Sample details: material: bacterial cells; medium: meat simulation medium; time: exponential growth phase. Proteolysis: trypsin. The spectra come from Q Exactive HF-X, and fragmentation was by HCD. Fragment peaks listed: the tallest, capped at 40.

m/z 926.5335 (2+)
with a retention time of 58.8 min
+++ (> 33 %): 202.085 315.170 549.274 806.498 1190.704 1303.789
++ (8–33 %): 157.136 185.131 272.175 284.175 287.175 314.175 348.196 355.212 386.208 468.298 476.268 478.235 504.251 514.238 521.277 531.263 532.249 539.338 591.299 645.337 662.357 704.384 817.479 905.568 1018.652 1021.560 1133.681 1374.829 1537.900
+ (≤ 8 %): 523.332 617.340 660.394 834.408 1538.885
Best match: SNIYAIGDIVPGLALAHK
Probability: 99%
Molecular formula: C85H138N22O24
Calculated monoisotopic mass: 1851.0254 Da
Matched intensity: 86%
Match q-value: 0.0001
Order not shown by the fragments: S1-N2, P11-L13, H17-K18
Interpreted peaks: y2 = 284.175 | y3 = 355.212 | y4 = 468.298 | y5 = 539.338 | y8 = 806.498 | y9 = 905.568 | y10 = 1018.652 | y11 = 1133.681 | y12 = 1190.704 | y13 = 1303.789 | y14 = 1374.829 | y15 = 1537.900 | b2 = 202.085 | b3 = 315.170 | b4 = 478.235 | b5 = 549.274 | b6 = 662.357 | b8 = 834.408 | y16-NH3++ = 817.479 | b5-H2O = 531.263 | b5-NH3 = 532.249 | b6-NH3 = 645.337 | a3 = 287.175 | a5 = 521.277 | internal AI-CO = 157.136 | internal AI = 185.131 | internal IYA = 348.196 | internal PGLALA = 523.332